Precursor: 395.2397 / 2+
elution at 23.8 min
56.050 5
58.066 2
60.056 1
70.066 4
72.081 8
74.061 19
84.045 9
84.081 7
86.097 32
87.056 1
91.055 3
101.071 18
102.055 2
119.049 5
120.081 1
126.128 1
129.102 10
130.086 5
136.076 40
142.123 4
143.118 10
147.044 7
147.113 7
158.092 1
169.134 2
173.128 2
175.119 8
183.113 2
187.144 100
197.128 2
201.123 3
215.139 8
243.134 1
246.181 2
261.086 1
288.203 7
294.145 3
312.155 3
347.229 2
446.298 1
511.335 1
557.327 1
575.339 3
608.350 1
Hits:
#1 TLEVTVK: 99%
Theoretical neutral mass: 788.4644 Da | Mass error: +0.6 ppm | Bonds covered: 5 of 6 | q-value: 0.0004 | Protein's organism: Priestia megaterium | Precursor neutral mass: 788.465 Da
Assignments: a2 (187.14); imm(L/I) (86.10); a1 (74.06); y1-H2O (129.10); imm(E-H2O) (84.05); imm(V) (72.08); b2 (215.14); imm(K-NH3) (84.08); y1 (147.11); y1-NH3 (130.09); y5 (575.34); internal VT (201.12); y2 (246.18); b2-H2O (197.13); y3 (347.23); internal VT-CO (173.13); imm(E) (102.06); internal VT-H2O (183.11); y5-H2O (557.33); y4 (446.30); internal LE (243.13)

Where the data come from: Sample origin: Priestia megaterium NBRC 15308 = ATCC 14581. Proteolysis: trypsin. Measurements were performed with Q Exactive as the instrument.